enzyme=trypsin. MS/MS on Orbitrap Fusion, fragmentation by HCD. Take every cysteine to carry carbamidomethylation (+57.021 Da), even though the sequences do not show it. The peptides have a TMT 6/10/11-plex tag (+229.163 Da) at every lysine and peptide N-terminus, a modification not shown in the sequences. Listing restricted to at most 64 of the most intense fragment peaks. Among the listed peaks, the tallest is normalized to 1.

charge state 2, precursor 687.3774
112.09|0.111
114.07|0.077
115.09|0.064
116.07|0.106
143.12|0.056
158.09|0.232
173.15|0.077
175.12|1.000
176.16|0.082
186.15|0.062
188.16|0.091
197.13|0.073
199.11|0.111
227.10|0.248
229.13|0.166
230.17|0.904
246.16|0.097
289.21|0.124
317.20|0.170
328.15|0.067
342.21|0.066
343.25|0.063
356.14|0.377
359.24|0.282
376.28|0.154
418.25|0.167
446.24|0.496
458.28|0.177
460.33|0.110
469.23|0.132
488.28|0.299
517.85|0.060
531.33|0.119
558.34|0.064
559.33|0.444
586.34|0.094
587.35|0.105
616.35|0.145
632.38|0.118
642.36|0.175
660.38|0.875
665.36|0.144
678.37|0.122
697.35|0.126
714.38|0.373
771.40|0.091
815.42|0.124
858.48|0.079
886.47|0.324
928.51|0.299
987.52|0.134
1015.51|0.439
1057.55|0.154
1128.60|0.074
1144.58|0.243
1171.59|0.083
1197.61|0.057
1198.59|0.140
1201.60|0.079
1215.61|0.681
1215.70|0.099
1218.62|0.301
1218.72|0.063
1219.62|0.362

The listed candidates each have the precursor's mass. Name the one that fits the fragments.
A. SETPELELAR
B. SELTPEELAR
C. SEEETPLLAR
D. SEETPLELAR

B

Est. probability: 99%
Fragment matches:
m/z 175.12: y1
m/z 230.17: intact tag
m/z 660.38: b4
m/z 446.24: b2
m/z 559.33: b3
m/z 1015.51: b7
m/z 356.14: internal PEE
m/z 714.38: y6
m/z 886.47: b6
m/z 928.51: y8
m/z 488.28: y4
m/z 359.24: y3
m/z 227.10: internal PE
m/z 158.09: y1-NH3
m/z 642.36: b4-H2O
m/z 317.20: b1
m/z 418.25: a2
m/z 229.13: y2-NH3
m/z 1057.55: y9
m/z 987.52: a7
m/z 469.23: internal PEEL
m/z 697.35: y6-NH3
m/z 289.21: a1
m/z 815.42: y7
m/z 678.37: precursor-H2O²⁺
m/z 531.33: a3
m/z 632.38: a4
m/z 112.09: Imm-R-NH3
m/z 199.11: internal TP
m/z 246.16: y2
m/z 858.48: a6
m/z 1128.60: b8
m/z 328.15: internal TPE
m/z 342.21: y3-NH3